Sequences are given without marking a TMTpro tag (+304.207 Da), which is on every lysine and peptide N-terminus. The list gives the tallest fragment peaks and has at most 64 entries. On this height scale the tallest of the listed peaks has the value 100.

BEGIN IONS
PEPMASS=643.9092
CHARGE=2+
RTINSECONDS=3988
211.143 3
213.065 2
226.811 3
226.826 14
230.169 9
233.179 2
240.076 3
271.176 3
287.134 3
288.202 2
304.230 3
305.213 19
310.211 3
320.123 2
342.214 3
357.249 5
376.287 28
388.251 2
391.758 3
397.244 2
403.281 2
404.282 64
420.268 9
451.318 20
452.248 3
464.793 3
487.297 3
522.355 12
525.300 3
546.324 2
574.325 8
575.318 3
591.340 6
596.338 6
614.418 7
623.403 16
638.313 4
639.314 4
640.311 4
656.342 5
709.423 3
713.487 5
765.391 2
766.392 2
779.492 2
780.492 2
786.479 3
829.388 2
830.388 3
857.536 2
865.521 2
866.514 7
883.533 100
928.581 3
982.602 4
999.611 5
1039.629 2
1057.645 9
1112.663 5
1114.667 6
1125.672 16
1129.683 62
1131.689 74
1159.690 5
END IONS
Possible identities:
1. VPLVSGAAIR (near certain)
Mods: only the fixed ones | Calculated monoisotopic mass: 1285.8043 Da | Mass error: -0.3 ppm
Ion assignments: 271.176 = y2-17, 287.134 = int. SGAA, 288.202 = y2, 305.213 = whole tag, 310.211 = int. PLV, 342.214 = y3-17, 376.287 = a1, 397.244 = int. PLVS, 404.282 = b1, 487.297 = y5, 525.300 = int. PLVSGA, 574.325 = y6, 614.418 = b3, 713.487 = b4, 786.479 = y8, 857.536 = b6, 865.521 = y9-18, 866.514 = y9-17, 883.533 = y9, 928.581 = b7, 999.611 = b8

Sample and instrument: Proteolysis: trypsin. Data were collected on Orbitrap Fusion Lumos.